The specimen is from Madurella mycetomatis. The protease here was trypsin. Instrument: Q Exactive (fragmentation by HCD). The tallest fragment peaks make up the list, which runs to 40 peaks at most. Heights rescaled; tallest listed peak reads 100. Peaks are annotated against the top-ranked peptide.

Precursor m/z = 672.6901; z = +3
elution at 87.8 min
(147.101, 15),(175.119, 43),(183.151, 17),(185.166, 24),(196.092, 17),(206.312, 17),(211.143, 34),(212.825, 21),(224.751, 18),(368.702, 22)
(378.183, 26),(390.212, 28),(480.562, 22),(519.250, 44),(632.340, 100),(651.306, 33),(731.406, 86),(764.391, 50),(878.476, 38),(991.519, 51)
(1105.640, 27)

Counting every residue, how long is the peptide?
It contains 17 residues.

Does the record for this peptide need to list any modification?
None.

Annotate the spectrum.
175.119 = y1 | 390.212 = y3 | 519.250 = y4 | 632.340 = y5 | 731.406 = y6 | 878.476 = y7 | 651.306 = b6 | 764.391 = b7 | 991.519 = b9

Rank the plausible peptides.
IGDVHELINFFVIESQR (confident)

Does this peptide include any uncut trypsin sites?
It has none.